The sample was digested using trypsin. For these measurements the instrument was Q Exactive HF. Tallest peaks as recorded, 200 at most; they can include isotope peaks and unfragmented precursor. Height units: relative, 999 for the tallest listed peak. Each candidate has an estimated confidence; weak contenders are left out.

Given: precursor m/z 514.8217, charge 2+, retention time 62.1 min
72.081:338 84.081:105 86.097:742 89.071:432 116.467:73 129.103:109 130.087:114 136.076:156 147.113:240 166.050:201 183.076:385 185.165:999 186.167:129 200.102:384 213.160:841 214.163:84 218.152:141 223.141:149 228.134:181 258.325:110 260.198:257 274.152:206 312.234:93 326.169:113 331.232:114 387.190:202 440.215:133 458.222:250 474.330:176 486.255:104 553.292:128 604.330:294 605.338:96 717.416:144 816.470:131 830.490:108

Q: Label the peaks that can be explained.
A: 147.113 -> y1 +K | 218.152 -> y2 +A | 331.232 -> y3 +I | 604.330 -> y6 +ASD | 717.416 -> y7 +I | 816.470 -> y8 +V | 213.160 -> b2 +VL | 312.234 -> b3 +V | 129.103 -> y1-H2O | 130.087 -> y1-NH3 | 185.165 -> a2 | 387.190 -> IASD internal | 72.081 -> immonium V | 84.081 -> immonium K-NH3 | 86.097 -> immonium L/I | 186.167 -> a2 iso1 | 214.163 -> b2 iso1 | 605.338 -> y6 iso1

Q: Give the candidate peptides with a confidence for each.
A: VLVIASDIAK 99%

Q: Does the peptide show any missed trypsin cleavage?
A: No, none.